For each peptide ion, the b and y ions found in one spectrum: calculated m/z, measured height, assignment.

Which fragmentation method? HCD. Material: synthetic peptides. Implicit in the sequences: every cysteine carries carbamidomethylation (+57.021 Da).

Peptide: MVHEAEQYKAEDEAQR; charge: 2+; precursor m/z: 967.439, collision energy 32
[175.1190,0.146] (y1)
[303.1775,0.067] (y2)
[368.1751,0.600] (b3)
[374.2146,0.179] (y3)
[497.2177,0.407] (b4)
[503.2572,0.434] (y4)
[568.2548,0.285] (b5)
[618.2842,0.110] (y5)
[697.2974,0.249] (b6)
[747.3268,0.121] (y6)
[783.8552,0.077] (y13^2)
[818.3639,0.391] (y7)
[825.3560,0.257] (b7)
[852.3846,1.000] (y14^2)
[946.4589,0.300] (y8)
[988.4193,0.126] (b8)
[1109.5222,0.334] (y9)
[1116.5143,0.064] (b9)
[1237.5808,0.241] (y10)
[1316.5940,0.062] (b11)
[1366.6233,0.289] (y11)
[1431.6208,0.083] (b12)
[1437.6605,0.398] (y12)
[1566.7030,0.220] (y13)
[1703.7620,0.095] (y14)

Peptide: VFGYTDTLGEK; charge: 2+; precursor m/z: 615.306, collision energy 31
[147.1128,0.110] (y1)
[247.1441,0.386] (b2)
[276.1554,0.018] (y2)
[304.1656,0.211] (b3)
[333.1768,0.145] (y3)
[446.2609,0.073] (y4)
[463.7269,0.035] (y8^2)
[467.2289,0.011] (b4)
[547.3086,0.126] (y5)
[565.7719,0.056] (y10^2)
[662.3356,0.108] (y6)
[763.3832,0.321] (y7)
[926.4465,0.123] (y8)
[983.4680,1.000] (y9)
[1130.5364,0.177] (y10)

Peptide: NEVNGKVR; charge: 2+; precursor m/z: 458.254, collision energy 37
[175.1190,0.401] (y1)
[230.1555,0.030] (y4^2)
[244.0928,0.543] (b2)
[274.1874,0.168] (y2)
[287.1770,0.083] (y5^2)
[336.7112,0.054] (y6^2)
[343.1612,0.094] (b3)
[401.2325,0.026] (y7^2)
[402.2823,0.070] (y3)
[459.3038,0.392] (y4)
[573.3467,1.000] (y5)
[672.4152,0.854] (y6)
[801.4577,0.072] (y7)

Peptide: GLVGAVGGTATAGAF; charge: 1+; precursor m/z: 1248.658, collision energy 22
[294.1448,0.005] (y3)
[327.2027,0.014] (b4)
[365.1819,0.021] (y4)
[398.2398,0.106] (b5)
[466.2296,0.052] (y5)
[497.3082,0.187] (b6)
[537.2667,0.039] (y6)
[554.3297,0.057] (b7)
[611.3511,0.091] (b8)
[638.3144,0.085] (y7)
[695.3359,0.186] (y8)
[712.3988,0.284] (b9)
[752.3574,0.769] (y9)
[783.4359,0.405] (b10)
[851.4258,0.282] (y10)
[884.4836,0.479] (b11)
[922.4629,0.068] (y11)
[955.5208,0.752] (b12)
[979.4843,0.294] (y12)
[1012.5422,0.338] (b13)
[1078.5527,0.132] (y13)
[1083.5793,1.000] (b14)

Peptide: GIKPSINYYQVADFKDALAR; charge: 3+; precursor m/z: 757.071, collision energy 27
[171.1128,0.098] (b2)
[175.1190,0.211] (y1)
[242.1499,0.062] (b5^2)
[246.1561,0.088] (y2)
[299.2078,0.065] (b3)
[337.2032,0.061] (y6^2)
[359.2401,0.052] (y3)
[410.7374,0.619] (y7^2)
[430.2773,0.412] (y4)
[437.2451,0.143] (b8^2)
[468.2509,0.128] (y8^2)
[503.7694,0.371] (y9^2)
[518.7767,0.132] (b9^2)
[545.3042,0.438] (y5)
[553.3036,0.228] (y10^2)
[582.8060,0.585] (b10^2)
[617.3329,0.161] (y11^2)
[632.3402,0.246] (b11^2)
[673.3992,0.320] (y6)
[698.8646,0.161] (y12^2)
[710.4196,0.244] (b7)
[725.3723,0.205] (b13^2)
[780.3963,0.060] (y13^2)
[820.4676,0.436] (y7)
[837.4177,0.093] (y14^2)
[862.9540,0.067] (b15^2)
[873.4828,0.659] (b8)
[893.9598,0.115] (y15^2)
[920.4674,0.304] (b16^2)
[935.4945,0.689] (y8)
[937.4758,0.105] (y16^2)
[1006.5316,1.000] (y9)
[1036.5463,0.321] (b9)
[1105.6000,0.465] (y10)
[1106.5917,0.246] (y19^2)
[1164.6047,0.259] (b10)
[1233.6586,0.230] (y11)
[1263.6732,0.116] (b11)
[1334.7103,0.079] (b12)
[1396.7219,0.080] (y12)
[1449.7373,0.163] (b13)

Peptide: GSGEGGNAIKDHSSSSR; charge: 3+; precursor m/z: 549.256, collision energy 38
[145.0608,0.245] (b2)
[175.1190,0.091] (y1)
[330.6566,0.153] (y6^2)
[388.1701,0.079] (y7^2)
[436.2150,0.213] (y4)
[436.2170,0.213] (b10^2)
[452.2176,0.186] (y8^2)
[508.7596,0.206] (y9^2)
[523.2471,0.419] (y5)
[544.2782,0.175] (y10^2)
[601.2996,0.115] (y11^2)
[629.8104,0.184] (y12^2)
[658.3211,1.000] (y13^2)
[660.3060,0.480] (y6)
[722.8424,0.170] (y14^2)
[751.3531,0.334] (y15^2)
[775.3329,0.446] (y7)
[903.4279,0.530] (y8)
[1016.5120,0.172] (y9)

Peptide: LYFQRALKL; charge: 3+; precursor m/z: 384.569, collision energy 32
[132.1019,0.533] (y1)
[260.1969,0.618] (y2)
[277.1547,0.163] (b2)
[364.7425,0.052] (y6^2)
[438.2767,0.491] (y7^2)
[444.3181,0.037] (y4)
[510.8031,0.156] (b8^2)
[519.8083,0.230] (y8^2)
[600.4191,0.343] (y5)
[728.4777,1.000] (y6)
[779.4199,0.812] (b6)
[875.5461,0.718] (y7)

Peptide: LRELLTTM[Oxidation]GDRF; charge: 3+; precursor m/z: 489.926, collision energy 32
[166.0863,0.076] (y1)
[200.1212,0.008] (b3^2)
[256.6632,0.022] (b4^2)
[270.1924,0.051] (b2)
[313.2052,0.022] (b5^2)
[321.1392,0.104] (y5^2)
[322.1874,0.195] (y2)
[363.7291,0.109] (b6^2)
[371.6631,0.143] (y6^2)
[399.2350,0.204] (b3)
[422.1869,0.019] (y7^2)
[437.2143,0.071] (y3)
[494.2358,1.000] (y4)
[512.3191,0.755] (b4)
[625.4032,0.613] (b5)
[641.2712,0.527] (y5)
[651.8453,0.007] (b11^2)
[726.4509,0.163] (b6)
[742.3188,0.210] (y6)
[827.4985,0.052] (b7)
[843.3665,0.071] (y7)

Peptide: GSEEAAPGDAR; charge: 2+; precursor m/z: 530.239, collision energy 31
[145.0608,0.058] (b2)
[175.1190,0.080] (y1)
[246.1561,0.163] (y2)
[258.1323,0.095] (y5^2)
[274.1034,0.053] (b3)
[403.1460,0.022] (b4)
[418.2045,0.028] (y4)
[474.1831,0.046] (b5)
[515.2573,1.000] (y5)
[545.2202,0.018] (b6)
[586.2944,0.428] (y6)
[657.3315,0.351] (y7)
[786.3741,0.208] (y8)

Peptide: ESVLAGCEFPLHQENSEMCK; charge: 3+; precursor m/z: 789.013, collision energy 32
[147.1128,0.235] (y1)
[217.0819,0.313] (b2)
[307.1435,0.428] (y2)
[316.1503,0.320] (b3)
[429.2344,0.077] (b4)
[438.1839,0.229] (y3)
[686.8029,0.594] (y11^2)
[760.3370,0.312] (y12^2)
[824.8583,0.191] (y13^2)
[897.3441,0.160] (y7)
[904.8737,0.202] (y14^2)
[933.3844,0.918] (y15^2)
[968.9030,1.000] (y16^2)
[1025.4449,0.634] (y17^2)
[1162.4615,0.191] (y9)
[1372.5984,0.455] (y11)

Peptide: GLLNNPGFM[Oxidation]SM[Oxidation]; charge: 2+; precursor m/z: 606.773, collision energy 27
[166.0532,0.713] (y1)
[171.1128,0.092] (b2)
[253.0853,0.239] (y2)
[284.1969,0.091] (b3)
[398.2398,0.067] (b4)
[400.1207,0.134] (y3)
[512.2827,0.124] (b5)
[547.1891,0.070] (y4)
[604.2106,0.055] (y5)
[609.3355,0.027] (b6)
[701.2633,1.000] (y6)
[813.4254,0.023] (b8)
[815.3062,0.137] (y7)
[929.3492,0.065] (y8)
[960.4608,0.030] (b9)

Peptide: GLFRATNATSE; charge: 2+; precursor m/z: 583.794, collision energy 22
[148.0604,0.253] (y1)
[171.1128,0.023] (b2)
[235.0925,1.000] (y2)
[273.1634,0.003] (b5^2)
[318.1812,0.006] (b3)
[336.1401,0.183] (y3)
[380.7086,0.008] (b7^2)
[407.1772,0.047] (y4)
[416.2272,0.073] (b8^2)
[466.7511,0.148] (b9^2)
[474.2823,0.026] (b4)
[498.7409,0.014] (y9^2)
[510.2671,0.058] (b10^2)
[521.2202,0.026] (y5)
[545.3195,0.021] (b5)
[555.2829,0.001] (y10^2)
[622.2679,0.007] (y6)
[646.3671,0.042] (b6)
[693.3050,0.005] (y7)
[760.4100,0.050] (b7)
[831.4471,0.134] (b8)
[849.4061,0.008] (y8)
[932.4948,0.289] (b9)
[996.4745,0.016] (y9)
[1019.5269,0.063] (b10)

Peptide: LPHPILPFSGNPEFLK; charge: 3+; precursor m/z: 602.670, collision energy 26
[147.1128,0.162] (y1)
[317.1840,0.275] (y5^2)
[348.2030,0.113] (b3)
[374.2054,0.142] (y6^2)
[384.7420,0.443] (b7^2)
[445.2558,0.119] (b4)
[558.3398,0.221] (b5)
[568.2928,0.472] (y10^2)
[633.3607,0.626] (y5)
[671.4239,1.000] (b6)
[804.4250,0.354] (y7)
[891.4570,0.624] (y8)
[915.5451,0.181] (b8)
[1038.5255,0.251] (y9)
[1135.5782,0.112] (y10)